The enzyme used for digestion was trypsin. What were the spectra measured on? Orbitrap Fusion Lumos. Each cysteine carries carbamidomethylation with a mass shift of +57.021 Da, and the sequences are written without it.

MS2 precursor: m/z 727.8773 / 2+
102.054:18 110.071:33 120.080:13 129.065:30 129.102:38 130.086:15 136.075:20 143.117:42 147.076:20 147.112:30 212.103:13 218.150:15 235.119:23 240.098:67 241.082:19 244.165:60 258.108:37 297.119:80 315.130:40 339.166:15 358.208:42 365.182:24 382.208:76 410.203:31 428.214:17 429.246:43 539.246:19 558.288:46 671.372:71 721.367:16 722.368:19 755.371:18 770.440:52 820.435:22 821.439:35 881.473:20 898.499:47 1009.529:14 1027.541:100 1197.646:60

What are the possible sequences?
EQGIEQVLEANPK
Match confidence: 0.99
Close rivals: none close

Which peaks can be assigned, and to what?
  102.054 a1
  129.102 y1-H2O
  130.086 y1-NH3
  147.112 y1
  212.103 internal-NP
  240.098 b2-H2O
  241.082 b2-NH3
  244.165 y2
  258.108 b2
  297.119 b3-H2O
  315.130 b3
  358.208 y3
  410.203 b4-H2O
  428.214 b4
  429.246 y4
  539.246 b5-H2O
  558.288 y5
  671.372 y6
  770.440 y7
  881.473 y8-NH3
  898.499 y8
  1009.529 y9-H2O
  1027.541 y9
  1197.646 y11

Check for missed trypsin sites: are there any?
Missed cleavages: none.

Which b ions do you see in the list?
b2, b3 and b4.

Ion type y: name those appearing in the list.
y1, y2, y3, y4, y5, y6, y7, y8, y9 and y11.